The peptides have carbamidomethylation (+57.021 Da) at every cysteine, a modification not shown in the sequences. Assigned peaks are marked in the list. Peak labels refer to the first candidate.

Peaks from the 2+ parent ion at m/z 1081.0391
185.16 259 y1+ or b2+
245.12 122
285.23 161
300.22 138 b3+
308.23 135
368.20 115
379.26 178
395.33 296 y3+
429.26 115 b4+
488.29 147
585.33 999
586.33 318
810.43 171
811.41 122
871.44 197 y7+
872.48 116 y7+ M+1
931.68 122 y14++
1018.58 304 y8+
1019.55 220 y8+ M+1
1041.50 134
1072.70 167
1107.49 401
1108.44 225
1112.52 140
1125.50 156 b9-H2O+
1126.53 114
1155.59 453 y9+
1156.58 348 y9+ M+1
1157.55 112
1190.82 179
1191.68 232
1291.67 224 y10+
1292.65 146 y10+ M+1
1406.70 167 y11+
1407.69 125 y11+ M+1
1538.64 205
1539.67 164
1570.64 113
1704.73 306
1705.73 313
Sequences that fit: {"ALDEYYDK(+8)HFTEFVPLR(+10)": "99%"}
Molecular formula: C89[13C]12H143N17[15N]6O29
Calculated mass: 2160.0647 Da
Matched intensity: 39%
Order not shown by the fragments: A1-D3, T11-V14, P15-R17

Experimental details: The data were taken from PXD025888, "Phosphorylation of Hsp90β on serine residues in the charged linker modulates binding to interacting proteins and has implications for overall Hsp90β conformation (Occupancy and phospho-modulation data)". The sample was taken from Homo sapiens. Instrument: Orbitrap Fusion. Expect fragment mass errors of up to 0.5 m/z.